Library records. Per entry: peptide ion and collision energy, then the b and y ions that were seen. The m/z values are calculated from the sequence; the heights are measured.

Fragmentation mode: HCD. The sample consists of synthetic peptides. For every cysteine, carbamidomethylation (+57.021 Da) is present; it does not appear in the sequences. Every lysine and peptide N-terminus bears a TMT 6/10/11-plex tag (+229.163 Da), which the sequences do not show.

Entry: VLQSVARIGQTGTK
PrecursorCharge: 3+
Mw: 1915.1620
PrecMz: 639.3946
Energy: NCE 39
m_z: [329.2386,376.2757,442.3227,477.3234,492.3136,534.3448,545.3325,570.3813,577.3664,580.8511,630.3853,635.3926,641.3956,657.4133,673.9013,691.9195,720.4302,737.9306,756.4817,763.4511,770.9540,794.4726,820.4726,827.5188,933.5566]
RelativeIntensity: [100.0,89.0,45.0,19.0,31.0,45.0,9.0,40.0,5.0,7.0,11.0,47.0,10.0,46.0,33.0,5.0,8.0,37.0,26.0,10.0,11.0,91.0,49.0,19.0,20.0]
ion: ["b1","y1","b2","y2","b7^2+","y3","y8^2+","b3","b9^2+","y9^2+","y10^2+","y4","b10^2+","b4","y11^2+","b11^2+","b12^2+","y12^2+","b5","y5","b13^2+","y13^2+","y6","b6","y7"]

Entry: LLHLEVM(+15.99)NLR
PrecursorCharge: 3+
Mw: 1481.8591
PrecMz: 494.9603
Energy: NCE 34
m_z: [175.1190,288.2030,297.2023,324.6785,343.2543,353.7443,402.2459,418.2656,445.7419,456.3383,467.7998,514.2713,541.3175,549.2814,593.3973,598.3390,648.3497,706.4813,777.3923,835.5239,890.4764]
RelativeIntensity: [9.0,2.0,100.0,3.0,14.0,25.0,7.0,55.0,3.0,76.0,10.0,2.0,4.0,9.0,51.0,3.0,15.0,2.0,16.0,2.0,5.0]
ion: ["y1","y2","b3^2+","y5^2+","b1","b4^2+","y3","b5^2+","y7^2+","b2","b6^2+","y8^2+","b7^2+","y4","b3","b8^2+","y5","b4","y6","b5","y7"]

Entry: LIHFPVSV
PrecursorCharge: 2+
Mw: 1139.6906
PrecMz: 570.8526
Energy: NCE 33
m_z: [118.0863,205.1183,304.1867,343.2543,370.7365,401.2395,419.2628,456.3383,468.7971,512.3130,548.3079,593.3973,685.3668,740.4656,936.5869]
RelativeIntensity: [2.0,15.0,3.0,14.0,94.0,48.0,43.0,37.0,48.0,12.0,11.0,100.0,1.0,86.0,2.0]
ion: ["y1","y2","y3","b1","b4^2+","y4","b5^2+","b2","b6^2+","b7^2+","y5","b3","y6","b4","b6"]

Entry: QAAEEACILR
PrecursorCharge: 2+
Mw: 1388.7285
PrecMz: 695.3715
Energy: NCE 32
m_z: [175.1190,288.2030,358.2288,429.2659,500.3030,561.3177,629.3456,632.3549,758.3882,761.3975,829.4253,890.4400,961.4772,989.4559,1032.5143,1102.5400,1215.6241]
RelativeIntensity: [98.0,11.0,91.0,40.0,28.0,7.0,47.0,63.0,64.0,38.0,53.0,21.0,59.0,80.0,100.0,41.0,34.0]
ion: ["y1","y2","b1","b2","b3","y4","b4","y5","b5","y6","b6","y7","y8","b7","y9","b8","b9"]

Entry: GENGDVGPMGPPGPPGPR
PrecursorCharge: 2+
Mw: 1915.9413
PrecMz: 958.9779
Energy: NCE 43
m_z: [175.1190,272.1717,287.1917,416.2343,426.2459,523.2987,530.2772,580.3202,587.2986,677.3729,702.3256,774.4257,801.3940,831.4471,858.4155,955.4683,1059.5404,1116.5619,1143.5302,1215.6302]
RelativeIntensity: [6.0,8.0,23.0,24.0,7.0,20.0,12.0,6.0,9.0,7.0,100.0,23.0,13.0,16.0,35.0,5.0,14.0,18.0,8.0,31.0]
ion: ["y1","y2","b1","b2","y4","y5","b3","y6","b4","y7","b5","y8","b6","y9","b7","b8","y11","y12","b10","y13"]

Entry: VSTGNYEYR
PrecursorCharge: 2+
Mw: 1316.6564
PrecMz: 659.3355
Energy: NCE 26
m_z: [175.1190,329.2386,338.1823,416.2707,517.3184,574.3398,630.2882,688.3827,801.3526,851.4460,902.4003,980.4886,989.4323,1143.5520]
RelativeIntensity: [18.0,25.0,95.0,7.0,6.0,2.0,2.0,12.0,6.0,10.0,7.0,100.0,37.0,15.0]
ion: ["y1","b1","y2","b2","b3","b4","y4","b5","y6","b6","y7","b7","y8","b8"]

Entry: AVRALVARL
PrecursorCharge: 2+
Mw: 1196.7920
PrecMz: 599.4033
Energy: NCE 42
m_z: [132.1019,288.2030,301.2073,314.2106,370.7527,399.7690,400.2757,420.2869,449.3033,455.8054,458.3085,533.8560,556.3768,571.3926,627.4139,642.4297,740.4980,798.5308,839.5665]
RelativeIntensity: [11.1,16.7,83.3,11.1,25.0,5.6,52.8,44.4,13.9,52.8,22.2,100.0,25.0,16.7,11.1,41.7,13.9,8.3,27.8]
ion: ["y1","y2","b1","b4^2+","b5^2+","y7^2+","b2","b6^2+","y8^2+","b7^2+","y4","b8^2+","b3","y5","b4","y6","b5","y7","b6"]